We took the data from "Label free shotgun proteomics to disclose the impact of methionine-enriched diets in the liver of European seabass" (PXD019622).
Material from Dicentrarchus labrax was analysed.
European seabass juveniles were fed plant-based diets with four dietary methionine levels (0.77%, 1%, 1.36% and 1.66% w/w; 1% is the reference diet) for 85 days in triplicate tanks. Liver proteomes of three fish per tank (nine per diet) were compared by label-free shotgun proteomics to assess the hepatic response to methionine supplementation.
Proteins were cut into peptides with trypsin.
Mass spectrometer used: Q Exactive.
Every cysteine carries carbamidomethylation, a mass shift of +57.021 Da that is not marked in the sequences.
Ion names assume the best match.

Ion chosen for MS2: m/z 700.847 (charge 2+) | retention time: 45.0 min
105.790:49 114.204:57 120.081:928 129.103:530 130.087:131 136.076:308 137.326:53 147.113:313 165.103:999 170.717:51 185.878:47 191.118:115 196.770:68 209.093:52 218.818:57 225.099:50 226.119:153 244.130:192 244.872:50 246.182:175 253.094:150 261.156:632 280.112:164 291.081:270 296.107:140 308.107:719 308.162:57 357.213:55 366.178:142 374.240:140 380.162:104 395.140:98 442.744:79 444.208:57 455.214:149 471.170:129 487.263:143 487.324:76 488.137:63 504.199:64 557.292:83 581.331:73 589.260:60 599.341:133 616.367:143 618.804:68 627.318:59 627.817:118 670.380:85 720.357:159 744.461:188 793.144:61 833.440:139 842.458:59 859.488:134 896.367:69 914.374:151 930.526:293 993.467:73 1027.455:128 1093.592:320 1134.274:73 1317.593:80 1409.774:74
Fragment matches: 147.11 -> y1 +K, 261.16 -> y2 +N, 374.24 -> y3 +I, 487.32 -> y4 +L, 616.37 -> y5 +E, 744.46 -> y6 +K, 859.49 -> y7 +D, 930.53 -> y8 +A, 1093.59 -> y9 +Y, 627.32 -> y10^2 +C, 308.11 -> b2 +FC, 471.17 -> b3 +Y, 914.37 -> b7, 1027.46 -> b8 +L, 129.10 -> y1-H2O, 130.09 -> y1-NH3, 244.13 -> y2-NH3, 357.21 -> y3-NH3, 599.34 -> y5-NH3, 842.46 -> y7-NH3, 618.80 -> y10-NH3^2, 896.37 -> b7-H2O, 280.11 -> a2, 395.14 -> int CYA, 444.21 -> int ADKE, 120.08 -> immonium F, 136.08 -> immonium Y
First choice: FCYADKELINK, secure, 99%
Modifications: only the fixed ones
Calculated monoisotopic mass: 1399.6806 Da
Share of listed intensity explained: 58%
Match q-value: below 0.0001
Precursor neutral mass: 1399.679 Da
Residues whose order the peaks leave open: none